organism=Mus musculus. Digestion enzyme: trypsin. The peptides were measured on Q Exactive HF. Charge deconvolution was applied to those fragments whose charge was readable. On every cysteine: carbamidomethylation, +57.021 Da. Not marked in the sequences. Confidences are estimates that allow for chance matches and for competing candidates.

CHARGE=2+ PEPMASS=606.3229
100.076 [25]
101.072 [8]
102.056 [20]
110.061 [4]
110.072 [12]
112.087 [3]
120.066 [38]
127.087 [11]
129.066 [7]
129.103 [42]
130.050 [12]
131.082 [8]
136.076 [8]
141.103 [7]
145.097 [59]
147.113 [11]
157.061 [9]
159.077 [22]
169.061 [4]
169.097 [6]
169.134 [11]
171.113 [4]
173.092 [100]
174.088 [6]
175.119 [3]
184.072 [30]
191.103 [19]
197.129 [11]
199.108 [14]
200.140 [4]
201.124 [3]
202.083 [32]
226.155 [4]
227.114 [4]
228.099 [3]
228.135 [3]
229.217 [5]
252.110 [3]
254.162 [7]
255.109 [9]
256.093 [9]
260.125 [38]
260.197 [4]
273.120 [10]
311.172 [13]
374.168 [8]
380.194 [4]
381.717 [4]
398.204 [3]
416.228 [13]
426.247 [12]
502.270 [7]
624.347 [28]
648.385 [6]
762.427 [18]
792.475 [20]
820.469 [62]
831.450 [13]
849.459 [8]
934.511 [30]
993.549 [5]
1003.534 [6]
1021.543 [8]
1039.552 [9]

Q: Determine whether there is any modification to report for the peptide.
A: None.

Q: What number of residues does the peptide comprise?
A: 12 residues in total.

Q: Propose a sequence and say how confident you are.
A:
1) ATPRPTPVNSAT (very high, 99%)

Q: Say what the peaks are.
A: 173.092 b(2) | 820.469 b(8) | 145.097 a(2) | 120.066 y(1) | 260.125 y(3)-H2O | 202.083 int(NS) | 184.072 int(NS-H2O) | 934.511 b(9) | 624.347 b(6) | 159.077 int(SA) | 792.475 a(8) | 102.056 y(1)-H2O | 191.103 y(2) | 199.108 int(TP) | 311.172 int(PVN) | 426.247 b(4) | 197.129 int(PV) | 169.134 int(PV-CO) | 273.120 int(NSA) | 1039.552 y(10) | 255.109 int(NSA-H2O) | 131.082 int(SA-CO) | 374.168 y(4)-H2O | 1021.543 b(10) | 254.162 int(PR) | 502.270 b(10)-H2O++ | 648.385 int(PRPTPV) | 174.088 int(NS-CO) | 1003.534 b(10)-H2O | 993.549 a(10) | 171.113 int(TP-CO) | 112.087 Imm-R-NH3 | 398.204 int(PVNS)